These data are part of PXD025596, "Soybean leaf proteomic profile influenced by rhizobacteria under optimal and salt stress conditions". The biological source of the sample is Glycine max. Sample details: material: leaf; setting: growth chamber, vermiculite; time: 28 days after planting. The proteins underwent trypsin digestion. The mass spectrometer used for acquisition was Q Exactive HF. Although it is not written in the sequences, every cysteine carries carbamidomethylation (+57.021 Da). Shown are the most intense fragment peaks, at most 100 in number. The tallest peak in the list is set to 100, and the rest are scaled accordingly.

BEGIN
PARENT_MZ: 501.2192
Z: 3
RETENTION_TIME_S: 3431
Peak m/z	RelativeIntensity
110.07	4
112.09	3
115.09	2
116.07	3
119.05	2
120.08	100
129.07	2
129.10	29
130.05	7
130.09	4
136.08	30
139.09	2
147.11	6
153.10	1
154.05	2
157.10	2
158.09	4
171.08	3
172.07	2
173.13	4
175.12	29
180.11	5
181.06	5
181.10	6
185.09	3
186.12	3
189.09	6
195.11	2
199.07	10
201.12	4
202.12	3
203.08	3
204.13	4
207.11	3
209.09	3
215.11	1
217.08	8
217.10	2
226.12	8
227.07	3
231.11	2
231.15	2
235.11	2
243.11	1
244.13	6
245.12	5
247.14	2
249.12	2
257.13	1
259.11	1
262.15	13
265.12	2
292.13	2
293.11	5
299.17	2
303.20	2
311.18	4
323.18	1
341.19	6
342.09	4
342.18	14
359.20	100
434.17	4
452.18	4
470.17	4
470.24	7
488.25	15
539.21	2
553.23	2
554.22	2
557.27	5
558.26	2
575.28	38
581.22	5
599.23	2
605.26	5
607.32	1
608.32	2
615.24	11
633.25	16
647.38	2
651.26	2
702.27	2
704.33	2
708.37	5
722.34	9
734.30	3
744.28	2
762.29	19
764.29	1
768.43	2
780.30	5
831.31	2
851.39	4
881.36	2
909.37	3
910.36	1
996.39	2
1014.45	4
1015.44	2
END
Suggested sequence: EDDKYEFSEPSR
How sure: 99%
Mods: none | Molecular formula: C64H92N16O26 | Precursor error: -0.7 ppm | Bond coverage: 8 of 11 | Order not shown by the fragments: E1-K4
Explained peaks: R-NH3 immonium at 112.09 | F immonium at 120.08 | Y immonium at 136.08 | internal PS-CO at 157.10 | y1-NH3 at 158.09 | y1 at 175.12 | y3++ at 180.11 | internal PS at 185.09 | internal FS-CO at 207.11 | a2 at 217.08 | internal FS-H2O at 217.10 | b2-H2O at 227.07 | internal FS at 235.11 | internal DK at 244.13 | y2-NH3 at 245.12 | y2 at 262.15 | internal YE-CO at 265.12 | internal YE at 293.11 | b3-H2O at 342.09 | y3-NH3 at 342.18 | y3 at 359.20 | y4 at 488.25 | y5 at 575.28 | b5-H2O at 633.25 | b5 at 651.26 | y6-H2O at 704.33 | y6 at 722.34 | b6-H2O at 762.29 | b6 at 780.30 | y7 at 851.39 | b7-H2O at 909.37 | b8-H2O at 996.39 | y8 at 1014.45